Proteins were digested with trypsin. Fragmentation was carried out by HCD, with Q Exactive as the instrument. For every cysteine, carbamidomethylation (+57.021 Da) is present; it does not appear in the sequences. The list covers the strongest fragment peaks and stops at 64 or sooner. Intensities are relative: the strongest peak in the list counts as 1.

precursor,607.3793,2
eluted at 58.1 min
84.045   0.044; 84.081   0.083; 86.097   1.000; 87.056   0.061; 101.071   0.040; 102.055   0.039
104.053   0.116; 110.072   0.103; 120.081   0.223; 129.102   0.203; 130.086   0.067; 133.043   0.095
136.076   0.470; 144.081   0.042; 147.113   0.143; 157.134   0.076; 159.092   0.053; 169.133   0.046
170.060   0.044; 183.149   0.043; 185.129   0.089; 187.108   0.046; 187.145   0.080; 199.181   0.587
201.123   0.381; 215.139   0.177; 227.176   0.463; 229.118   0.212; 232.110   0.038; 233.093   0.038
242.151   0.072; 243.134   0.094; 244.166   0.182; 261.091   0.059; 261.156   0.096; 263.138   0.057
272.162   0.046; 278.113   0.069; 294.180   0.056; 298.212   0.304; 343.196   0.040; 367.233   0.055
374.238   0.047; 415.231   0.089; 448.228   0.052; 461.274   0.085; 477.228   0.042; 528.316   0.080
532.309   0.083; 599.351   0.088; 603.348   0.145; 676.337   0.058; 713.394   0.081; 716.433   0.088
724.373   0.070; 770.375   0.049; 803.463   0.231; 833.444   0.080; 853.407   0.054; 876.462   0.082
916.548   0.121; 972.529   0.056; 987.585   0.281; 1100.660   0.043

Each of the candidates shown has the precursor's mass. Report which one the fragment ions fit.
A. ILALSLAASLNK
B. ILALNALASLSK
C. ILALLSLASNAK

A - ILALSLAASLNK. b and y ions matched: 13 for A, 7 for B and 8 for C.

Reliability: 0.99
Fragment ions:
- y1+, 147.11
- y2+, 261.16
- y3+, 374.24
- y4+, 461.27
- y5+, 532.31
- y6+, 603.35
- y7+, 716.43
- y8+, 803.46
- y9+, 916.55
- y10+, 987.59
- y11+, 1100.66
- b2+, 227.18
- b3+, 298.21
- y1-H2O+, 129.10
- y1-NH3+, 130.09
- a2+, 199.18
- LA-CO internal, 157.13
- LA internal, 185.13
- LS internal, 201.12
- ALS internal, 272.16
- SLAA internal, 343.20
- immonium K-NH3, 84.08
- immonium L/I, 86.10
- immonium N, 87.06